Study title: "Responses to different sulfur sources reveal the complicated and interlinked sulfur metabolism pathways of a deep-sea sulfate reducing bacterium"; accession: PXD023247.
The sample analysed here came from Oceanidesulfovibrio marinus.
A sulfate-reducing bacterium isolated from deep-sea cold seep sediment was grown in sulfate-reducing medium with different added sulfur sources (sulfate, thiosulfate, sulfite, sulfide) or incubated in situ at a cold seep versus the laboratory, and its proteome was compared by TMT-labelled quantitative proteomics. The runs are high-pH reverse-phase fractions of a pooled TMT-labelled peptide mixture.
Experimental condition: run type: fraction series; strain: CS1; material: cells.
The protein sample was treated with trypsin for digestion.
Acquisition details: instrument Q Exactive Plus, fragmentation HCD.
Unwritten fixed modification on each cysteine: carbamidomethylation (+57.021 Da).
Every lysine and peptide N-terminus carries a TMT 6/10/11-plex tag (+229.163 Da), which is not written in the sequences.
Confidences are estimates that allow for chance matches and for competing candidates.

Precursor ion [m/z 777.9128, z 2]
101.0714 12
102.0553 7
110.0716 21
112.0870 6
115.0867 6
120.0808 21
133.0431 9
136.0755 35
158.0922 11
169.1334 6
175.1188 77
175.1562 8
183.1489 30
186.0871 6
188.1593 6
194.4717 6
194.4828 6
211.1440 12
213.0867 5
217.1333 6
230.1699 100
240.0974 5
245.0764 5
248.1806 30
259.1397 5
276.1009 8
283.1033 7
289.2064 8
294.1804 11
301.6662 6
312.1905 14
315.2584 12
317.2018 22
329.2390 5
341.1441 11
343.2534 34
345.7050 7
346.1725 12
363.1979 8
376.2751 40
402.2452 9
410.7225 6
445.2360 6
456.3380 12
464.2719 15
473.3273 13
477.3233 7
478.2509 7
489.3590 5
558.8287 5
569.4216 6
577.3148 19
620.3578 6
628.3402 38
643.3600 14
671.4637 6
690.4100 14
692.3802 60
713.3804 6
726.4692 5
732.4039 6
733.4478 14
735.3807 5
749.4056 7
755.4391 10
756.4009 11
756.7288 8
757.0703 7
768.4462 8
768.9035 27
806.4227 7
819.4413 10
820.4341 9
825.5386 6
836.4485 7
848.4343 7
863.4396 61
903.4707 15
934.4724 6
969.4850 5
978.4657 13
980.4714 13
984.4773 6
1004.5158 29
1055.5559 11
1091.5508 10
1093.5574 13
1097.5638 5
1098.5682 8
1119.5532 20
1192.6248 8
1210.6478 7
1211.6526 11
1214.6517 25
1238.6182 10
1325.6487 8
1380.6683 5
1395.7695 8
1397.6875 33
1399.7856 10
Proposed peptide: SFLDGACLVSTR
Match confidence: 99%
Monoisotopic mass: 1553.8075 Da | Mass error: +2.3 ppm | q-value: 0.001 | Protein match: Bacteriocin (DQK91_03030, A0A6P1ZMJ8) | Position in protein: 207-218 | Organism: Oceanidesulfovibrio marinus | Residues the ladder does not order: S10-T11
Annotated peaks:
112.09,imm(R-NH3)
120.08,imm(F)
133.04,imm(C(cam))
158.09,y1-NH3
175.12,y1
230.17,tag ion
259.14,y2-NH3
289.21,a1
317.20,b1
346.17,y3-NH3
363.20,y3
445.24,y4-NH3
464.27,b2
692.38,b4
735.38,y6
749.41,b5
768.90,precursor-H2O++
806.42,y7
820.43,b6
863.44,y8
978.47,y9
980.47,b7
1091.55,y10
1093.56,b8
1192.62,b9
1238.62,y11